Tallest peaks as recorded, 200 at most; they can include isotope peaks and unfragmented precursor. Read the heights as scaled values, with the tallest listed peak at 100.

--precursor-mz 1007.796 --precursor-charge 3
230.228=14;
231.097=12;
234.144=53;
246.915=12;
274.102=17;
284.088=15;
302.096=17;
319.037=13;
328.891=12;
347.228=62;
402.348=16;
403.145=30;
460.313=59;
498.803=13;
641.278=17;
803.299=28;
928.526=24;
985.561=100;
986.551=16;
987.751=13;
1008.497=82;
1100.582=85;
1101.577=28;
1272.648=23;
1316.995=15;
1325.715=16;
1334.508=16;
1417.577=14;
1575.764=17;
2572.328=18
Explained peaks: y2+ +SK at 234.144, y3+ +L at 347.228, y4+ +I at 460.313, y8+ at 928.526, y9+ +G at 985.561, y10+ +D at 1100.582, y12+ +TA at 1272.648, b3+ +DGE at 302.096, b4+ +T at 403.145, b8+ at 803.299, b13+ at 1334.508, y13-H2O+ at 1325.715, b3-H2O+ at 284.088, a3+ at 274.102, int(ET) at 231.097, y10+ 13C at 1101.577
Peptide call: DGETPESSPAEAYASDAATADGPEEIILSK [90%]
Calculated monoisotopic mass: 3020.3622 Da
Matched intensity: 68%
Backbone bonds with an ion: 11 of 29
Measured neutral mass: 3020.366 Da

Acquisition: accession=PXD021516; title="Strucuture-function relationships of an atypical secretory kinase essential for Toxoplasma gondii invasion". The sample analysed here came from Toxoplasma gondii GT1. Digest: trypsin. Recorded on Q Exactive Plus.